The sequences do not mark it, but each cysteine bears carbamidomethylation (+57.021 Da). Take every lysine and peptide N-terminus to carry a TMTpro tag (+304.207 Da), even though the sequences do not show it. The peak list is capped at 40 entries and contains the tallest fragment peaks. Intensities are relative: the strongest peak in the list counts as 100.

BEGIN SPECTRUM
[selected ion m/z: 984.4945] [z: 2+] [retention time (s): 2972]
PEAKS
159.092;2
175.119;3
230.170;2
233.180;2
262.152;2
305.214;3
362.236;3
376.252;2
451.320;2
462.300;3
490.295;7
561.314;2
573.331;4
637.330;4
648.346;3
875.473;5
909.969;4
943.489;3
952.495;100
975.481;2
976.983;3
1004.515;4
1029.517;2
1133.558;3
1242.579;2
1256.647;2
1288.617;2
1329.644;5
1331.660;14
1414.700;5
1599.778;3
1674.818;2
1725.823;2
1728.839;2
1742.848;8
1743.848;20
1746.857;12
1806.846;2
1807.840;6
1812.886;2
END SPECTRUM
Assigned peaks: 952.495 -> prec-CH4SO++ | 1331.660 -> y11 | 490.295 -> b2 | 875.473 -> y7 | 1414.700 -> y12-CH4SO | 1004.515 -> y8 | 637.330 -> b3 | 573.331 -> b3-CH4SO | 462.300 -> a2 | 175.119 -> y1 | 1133.558 -> y9 | 362.236 -> b1 | 648.346 -> y5 | 305.214 -> intact tag | 159.092 -> imm(W) | 262.152 -> y2 | 1029.517 -> b7-CH4SO | 975.481 -> prec-H2O++ | 1256.647 -> b9-CH4SO | 561.314 -> y4
Proposed peptide: GQM[Oxidation]PTEEQVSWLSR
Certainty: very high
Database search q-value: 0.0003
Organism: Mus musculus
Specificity: one end was not made by the enzyme

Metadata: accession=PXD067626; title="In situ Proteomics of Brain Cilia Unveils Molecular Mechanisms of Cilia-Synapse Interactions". The sample was sourced from Mus musculus. Sample conditions: extract: streptavidin-enriched biotinylated proteins; fraction: fraction 5. Digestion of the proteins employed trypsin. For these spectra the fragmentation method was HCD.